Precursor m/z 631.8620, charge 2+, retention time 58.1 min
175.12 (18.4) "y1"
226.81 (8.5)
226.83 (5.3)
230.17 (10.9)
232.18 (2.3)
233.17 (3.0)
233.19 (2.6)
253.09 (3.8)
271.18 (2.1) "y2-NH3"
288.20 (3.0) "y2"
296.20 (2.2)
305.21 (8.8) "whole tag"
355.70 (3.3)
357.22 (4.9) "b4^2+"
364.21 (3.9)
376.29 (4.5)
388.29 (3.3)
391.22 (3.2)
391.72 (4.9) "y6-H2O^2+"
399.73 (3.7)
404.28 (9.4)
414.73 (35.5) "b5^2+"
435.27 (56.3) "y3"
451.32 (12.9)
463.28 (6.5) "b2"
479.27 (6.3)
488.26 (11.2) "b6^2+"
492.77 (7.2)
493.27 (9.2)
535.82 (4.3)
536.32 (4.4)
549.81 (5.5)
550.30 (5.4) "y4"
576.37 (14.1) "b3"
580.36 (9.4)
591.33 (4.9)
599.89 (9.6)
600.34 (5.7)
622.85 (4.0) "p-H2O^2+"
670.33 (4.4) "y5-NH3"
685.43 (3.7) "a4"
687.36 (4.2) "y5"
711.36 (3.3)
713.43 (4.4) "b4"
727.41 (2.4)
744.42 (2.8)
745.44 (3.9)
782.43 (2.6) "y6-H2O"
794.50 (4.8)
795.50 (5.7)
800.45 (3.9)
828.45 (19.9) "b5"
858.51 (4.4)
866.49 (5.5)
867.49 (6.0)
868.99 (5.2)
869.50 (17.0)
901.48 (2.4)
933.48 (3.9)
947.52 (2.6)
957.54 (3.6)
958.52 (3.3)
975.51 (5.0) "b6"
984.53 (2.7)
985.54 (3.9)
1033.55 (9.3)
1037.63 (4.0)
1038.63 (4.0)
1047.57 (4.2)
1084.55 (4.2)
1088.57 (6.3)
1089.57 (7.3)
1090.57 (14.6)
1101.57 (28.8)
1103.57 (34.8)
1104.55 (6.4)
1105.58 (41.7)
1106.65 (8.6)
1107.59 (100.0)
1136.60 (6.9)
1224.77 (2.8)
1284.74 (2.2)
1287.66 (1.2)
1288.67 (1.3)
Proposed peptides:
1. [+304.2071]-GTLHDFLR, probability 99%
Mods: a TMTpro tag on the N-terminus; Elemental formula: C51[13C]7H92N14[15N]2O15; Calculated mass: 1261.7104 Da; Intensity explained: 29%; Bonds covered: 6 of 7; Observed mass: 1261.709 Da; Order taken from the database: G1-T2

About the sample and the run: Proteins were proteolysed with trypsin. Analysis was carried out on Orbitrap Fusion Lumos.